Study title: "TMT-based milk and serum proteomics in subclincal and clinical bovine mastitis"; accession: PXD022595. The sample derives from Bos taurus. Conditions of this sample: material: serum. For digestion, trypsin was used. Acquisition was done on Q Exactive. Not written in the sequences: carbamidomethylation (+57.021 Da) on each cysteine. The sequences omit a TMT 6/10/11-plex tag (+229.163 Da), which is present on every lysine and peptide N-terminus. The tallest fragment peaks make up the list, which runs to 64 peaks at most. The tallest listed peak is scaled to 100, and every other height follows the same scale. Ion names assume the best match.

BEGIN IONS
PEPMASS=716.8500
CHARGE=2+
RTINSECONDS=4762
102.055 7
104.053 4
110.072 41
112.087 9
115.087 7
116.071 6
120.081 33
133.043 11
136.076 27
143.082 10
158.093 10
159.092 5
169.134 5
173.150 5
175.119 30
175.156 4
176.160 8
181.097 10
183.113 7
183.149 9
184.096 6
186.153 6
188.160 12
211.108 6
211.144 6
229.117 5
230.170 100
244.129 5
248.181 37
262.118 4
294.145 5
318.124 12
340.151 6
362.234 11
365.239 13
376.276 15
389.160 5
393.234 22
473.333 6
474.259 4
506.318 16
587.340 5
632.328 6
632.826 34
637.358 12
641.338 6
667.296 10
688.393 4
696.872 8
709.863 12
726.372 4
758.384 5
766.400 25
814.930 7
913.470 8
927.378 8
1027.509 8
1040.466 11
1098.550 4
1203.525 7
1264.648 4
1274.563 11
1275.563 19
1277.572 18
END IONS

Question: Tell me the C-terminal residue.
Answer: Arginine, written R.

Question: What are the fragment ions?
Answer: 175.119 = y1, 667.296 = y5, 927.378 = y7, 1040.466 = y8, 393.234 = b1, 506.318 = b2, 637.358 = b3, 766.400 = b4, 913.470 = b5, 1027.509 = b6, 1098.550 = b7, 158.093 = y1-NH3, 318.124 = y2-NH3, 389.160 = y3-NH3, 365.239 = a1, 102.055 = Imm-E, 104.053 = Imm-M, 112.087 = Imm-R-NH3, 120.081 = Imm-F, 133.043 = Imm-C(cam), 136.076 = Imm-Y, 230.170 = whole tag

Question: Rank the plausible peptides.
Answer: YLMEFNACR
Match confidence: very high, 99%

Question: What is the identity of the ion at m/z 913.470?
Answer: m/z 913.470 = b5; the first 5 residues (YLMEF), charge 1+.

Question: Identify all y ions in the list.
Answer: y1, y5, y7 and y8.

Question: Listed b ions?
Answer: b1, b2, b3, b4, b5, b6 and b7.

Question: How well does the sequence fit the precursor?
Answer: Error in ppm: +0.9 (calculated m/z 716.8494).